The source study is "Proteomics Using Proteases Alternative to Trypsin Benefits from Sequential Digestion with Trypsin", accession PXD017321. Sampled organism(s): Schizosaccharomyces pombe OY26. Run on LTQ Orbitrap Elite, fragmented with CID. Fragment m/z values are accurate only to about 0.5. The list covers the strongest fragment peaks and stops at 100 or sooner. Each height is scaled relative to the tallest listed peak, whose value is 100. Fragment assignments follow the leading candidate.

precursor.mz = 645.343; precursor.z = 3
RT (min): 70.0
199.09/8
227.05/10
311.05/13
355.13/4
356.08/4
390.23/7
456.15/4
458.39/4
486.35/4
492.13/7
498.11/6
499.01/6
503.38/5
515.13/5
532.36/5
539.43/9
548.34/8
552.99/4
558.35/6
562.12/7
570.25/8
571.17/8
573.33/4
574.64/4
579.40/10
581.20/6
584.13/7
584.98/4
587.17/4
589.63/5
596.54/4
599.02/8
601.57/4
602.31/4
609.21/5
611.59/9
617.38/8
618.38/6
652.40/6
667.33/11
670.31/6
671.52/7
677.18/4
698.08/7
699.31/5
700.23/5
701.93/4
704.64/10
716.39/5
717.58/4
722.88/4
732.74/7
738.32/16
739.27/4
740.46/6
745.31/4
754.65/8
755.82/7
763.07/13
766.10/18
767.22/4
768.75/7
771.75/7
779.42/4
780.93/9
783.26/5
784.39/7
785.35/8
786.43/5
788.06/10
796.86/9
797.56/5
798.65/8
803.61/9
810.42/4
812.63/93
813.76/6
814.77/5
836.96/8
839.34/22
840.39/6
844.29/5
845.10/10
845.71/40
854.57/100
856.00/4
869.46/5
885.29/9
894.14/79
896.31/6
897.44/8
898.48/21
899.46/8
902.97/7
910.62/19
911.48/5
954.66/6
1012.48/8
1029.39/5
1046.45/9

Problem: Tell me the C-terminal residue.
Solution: E, that is, glutamate.

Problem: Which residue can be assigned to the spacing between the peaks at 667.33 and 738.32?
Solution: That is a gap of 70.99, so it matches alanine (A) (residue mass 71.04).

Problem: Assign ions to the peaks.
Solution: {"y2": 311.05, "y5": 667.33, "y6": 738.32, "y7": 839.34, "y13(2+)": 704.64, "y15(2+)": 796.86, "y16(2+)": 854.57, "y16(3+)": 570.25, "b2": 227.05, "b12(2+)": 599.02, "b15(2+)": 763.07, "b16(2+)": 812.63, "b17(2+)": 894.14, "y15-H2O(2+)": 788.06, "b11-H2O(2+)": 539.43, "b16-H2O(2+)": 803.61, "y6 isotope": 739.27, "y7 isotope": 840.39}

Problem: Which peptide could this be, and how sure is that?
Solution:
1) LLDGQKLQGAATAKEVYE: 0.99

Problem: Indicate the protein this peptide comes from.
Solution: Glycerol-3-phosphate dehydrogenase [NAD(+)] 2 (gpd2, Q09845), residues 322 to 339.